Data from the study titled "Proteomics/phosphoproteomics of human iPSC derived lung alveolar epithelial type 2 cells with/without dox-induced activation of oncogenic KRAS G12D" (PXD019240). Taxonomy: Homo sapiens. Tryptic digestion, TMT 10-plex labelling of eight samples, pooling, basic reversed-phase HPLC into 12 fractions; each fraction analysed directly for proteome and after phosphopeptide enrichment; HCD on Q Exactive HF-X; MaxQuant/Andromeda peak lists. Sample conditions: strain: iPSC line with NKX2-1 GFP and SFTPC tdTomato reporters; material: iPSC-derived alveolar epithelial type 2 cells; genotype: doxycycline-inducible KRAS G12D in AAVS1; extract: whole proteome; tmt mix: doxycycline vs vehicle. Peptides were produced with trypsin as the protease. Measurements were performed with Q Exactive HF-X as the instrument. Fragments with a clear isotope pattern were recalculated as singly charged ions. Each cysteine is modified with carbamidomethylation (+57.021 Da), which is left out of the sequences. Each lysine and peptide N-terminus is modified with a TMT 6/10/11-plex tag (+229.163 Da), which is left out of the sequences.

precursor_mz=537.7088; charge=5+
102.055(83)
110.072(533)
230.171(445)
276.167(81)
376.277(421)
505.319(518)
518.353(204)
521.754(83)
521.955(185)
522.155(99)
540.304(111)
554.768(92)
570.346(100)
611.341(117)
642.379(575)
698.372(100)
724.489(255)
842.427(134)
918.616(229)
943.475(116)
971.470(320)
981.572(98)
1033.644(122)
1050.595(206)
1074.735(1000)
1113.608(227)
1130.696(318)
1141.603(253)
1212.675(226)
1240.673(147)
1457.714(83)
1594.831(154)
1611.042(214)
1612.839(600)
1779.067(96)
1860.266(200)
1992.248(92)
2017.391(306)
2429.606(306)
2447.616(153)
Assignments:
ion	m/z
y1	376.277
y4	918.616
y5	1033.644
y6	1130.696
b2	724.489
b4	981.572
b5	1141.603
b6	1240.673
a5	1113.608
a6	1212.675
imm. H	110.072
whole tag	230.171
Candidate: KHPCCVLSNPDQKGK
Confidence: secure
Modifications: only the fixed ones
Precursor mass error: +0.1 ppm
Matched intensity: 34%
Backbone bonds with an ion: 8 of 14
From protein: Nuclear factor 1 B-type (NFIB, O00712)
Protein positions: 100-114
Taxon: Homo sapiens